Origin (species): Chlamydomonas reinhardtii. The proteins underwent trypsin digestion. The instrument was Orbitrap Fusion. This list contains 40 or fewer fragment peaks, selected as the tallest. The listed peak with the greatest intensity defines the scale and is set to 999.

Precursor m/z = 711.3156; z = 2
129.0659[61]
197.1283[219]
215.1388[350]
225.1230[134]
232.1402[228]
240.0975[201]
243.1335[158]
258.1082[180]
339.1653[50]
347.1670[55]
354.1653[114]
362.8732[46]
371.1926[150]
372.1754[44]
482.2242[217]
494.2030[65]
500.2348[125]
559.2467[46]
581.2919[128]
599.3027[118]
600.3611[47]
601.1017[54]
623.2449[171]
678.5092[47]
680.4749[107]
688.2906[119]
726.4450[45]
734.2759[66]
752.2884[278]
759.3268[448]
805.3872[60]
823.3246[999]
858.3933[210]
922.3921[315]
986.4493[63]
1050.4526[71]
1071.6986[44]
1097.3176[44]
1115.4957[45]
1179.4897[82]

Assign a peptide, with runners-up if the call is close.
1) ELEQVAEEM[+15.9949]DGR (confident, 99%)

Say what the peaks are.
232.1402 is y2 +GR; 347.1670 is y3 +D; 494.2030 is y4 +M[+15.9949]; 623.2449 is y5 +E; 752.2884 is y6 +E; 823.3246 is y7 +A; 922.3921 is y8 +V; 1050.4526 is y9 +Q; 1179.4897 is y10 +E; 243.1335 is b2 +EL; 372.1754 is b3 +E; 500.2348 is b4 +Q; 599.3027 is b5 +V; 559.2467 is y5-CH4SO; 688.2906 is y6-CH4SO; 734.2759 is y6-H2O; 759.3268 is y7-CH4SO; 858.3933 is y8-CH4SO; 986.4493 is y9-CH4SO; 1115.4957 is y10-CH4SO; 225.1230 is b2-H2O; 354.1653 is b3-H2O; 482.2242 is b4-H2O; 581.2919 is b5-H2O; 215.1388 is a2; 240.0975 is int. EQ-H2O; 258.1082 is int. EQ; 371.1926 is int. LEQ